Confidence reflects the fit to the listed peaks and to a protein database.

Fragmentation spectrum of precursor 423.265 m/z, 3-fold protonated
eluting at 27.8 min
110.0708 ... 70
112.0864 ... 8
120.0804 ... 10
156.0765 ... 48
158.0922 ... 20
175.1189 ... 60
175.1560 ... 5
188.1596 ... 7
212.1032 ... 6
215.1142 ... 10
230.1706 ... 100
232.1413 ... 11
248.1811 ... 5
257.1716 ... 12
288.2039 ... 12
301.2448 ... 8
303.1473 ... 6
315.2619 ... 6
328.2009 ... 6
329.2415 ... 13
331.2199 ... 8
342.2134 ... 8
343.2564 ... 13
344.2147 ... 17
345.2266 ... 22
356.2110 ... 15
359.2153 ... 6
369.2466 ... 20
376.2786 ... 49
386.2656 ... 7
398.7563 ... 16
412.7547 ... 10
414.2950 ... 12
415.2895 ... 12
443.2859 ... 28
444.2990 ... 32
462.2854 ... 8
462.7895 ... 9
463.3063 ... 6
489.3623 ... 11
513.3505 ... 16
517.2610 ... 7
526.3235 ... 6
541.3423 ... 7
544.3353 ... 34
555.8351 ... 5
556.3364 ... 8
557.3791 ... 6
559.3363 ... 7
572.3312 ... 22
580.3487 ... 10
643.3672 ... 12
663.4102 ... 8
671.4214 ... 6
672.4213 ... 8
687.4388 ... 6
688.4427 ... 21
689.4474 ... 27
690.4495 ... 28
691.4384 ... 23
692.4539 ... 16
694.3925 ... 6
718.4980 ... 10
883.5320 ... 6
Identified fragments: 175.1189 y1 +R, 232.1413 y2 +G, 345.2266 y3 +I, 444.2990 y4 +V, 557.3791 y5 +L, 671.4214 y6 +N, 386.2656 b1 +[TMT6plex]-R, 356.2110 b4^2+ +PNN, 412.7547 b5^2+ +L, 462.2854 b6^2+ +V, 158.0922 y1-NH3, 215.1142 y2-NH3, 328.2009 y3-NH3, 580.3487 b3-NH3, 694.3925 b4-NH3, 112.0864 immonium R-NH3, 230.1706 intact tag, 462.7895 b6^2+ isotope
Possible sequences:
#1 [TMT6plex]-RPNNLVIGR 0.99
Modified residues: a TMT 6/10/11-plex tag on the N-terminus | Formula: C52[13C]4H99N18[15N]O14 | Theoretical neutral mass: 1266.7723 Da | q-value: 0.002 | Precursor neutral mass: 1266.773 Da | Stretches of unproven order: P2-N3

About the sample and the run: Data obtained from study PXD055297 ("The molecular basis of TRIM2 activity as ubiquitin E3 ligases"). Species in the dataset: Homo sapiens and Mus musculus. Conditions of this sample: method: TMT isobaric labelling, high pH reversed-phase fractionation, nanoLC-MS/MS DDA; fraction: fraction 11. Proteins were proteolysed with trypsin. Ions fragmented via HCD.